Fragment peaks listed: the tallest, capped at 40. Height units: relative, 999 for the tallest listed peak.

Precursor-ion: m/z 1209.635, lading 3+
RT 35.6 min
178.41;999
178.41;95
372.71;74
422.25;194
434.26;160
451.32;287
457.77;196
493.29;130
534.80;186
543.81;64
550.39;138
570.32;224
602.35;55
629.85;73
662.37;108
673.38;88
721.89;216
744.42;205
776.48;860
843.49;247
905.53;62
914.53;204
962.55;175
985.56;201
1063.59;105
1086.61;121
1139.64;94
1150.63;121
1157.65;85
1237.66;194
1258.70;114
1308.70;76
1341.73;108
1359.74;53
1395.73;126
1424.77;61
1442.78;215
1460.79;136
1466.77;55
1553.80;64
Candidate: [TMTpro]-EPAAAVAATATTTPATATTASASASSTGEPEVK[TMTpro]
Posterior probability: 99%
PTMs: a TMTpro tag on the N-terminus and a TMTpro tag on K33 | Share of listed intensity explained: 62% | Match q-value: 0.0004 | From protein: Forkhead box protein K1 (FOXK1, P85037) | Species: Homo sapiens | Stretches of unproven order: P2-A3, P14-A20, P30-E31
Annotated peaks: y4 (776.48), y1 (451.32), b6 (843.49), b13-H2O (1442.78), b5 (744.42), b7 (914.53), b8 (985.56), y9 (1237.66), y6 (962.55), b1 (434.26), y2 (550.39), b13 (1460.79), y11 (1395.73), b9 (1086.61), y8 (1150.63), b11 (1258.70), b12-H2O (1341.73), y7 (1063.59), b10-H2O (1139.64), b4 (673.38), b10 (1157.65), y10 (1308.70), y13 (1553.80), y5 (905.53), b3 (602.35), y12 (1466.77), b12 (1359.74)

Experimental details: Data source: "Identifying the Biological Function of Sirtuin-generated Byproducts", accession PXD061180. Taxon: Homo sapiens. Conditions of this sample: strain: HCT116; material: cell lysate; extract: soluble fraction after 48-58 °C heat gradient; multiplexed treatments: water control, O-acetyl-ADP-ribose, ADP-ribose, nicotinamide, NAD, AMP (1 mM each). Digestion enzyme: trypsin. The instrument was Orbitrap Fusion Lumos, and the fragmentation method was HCD.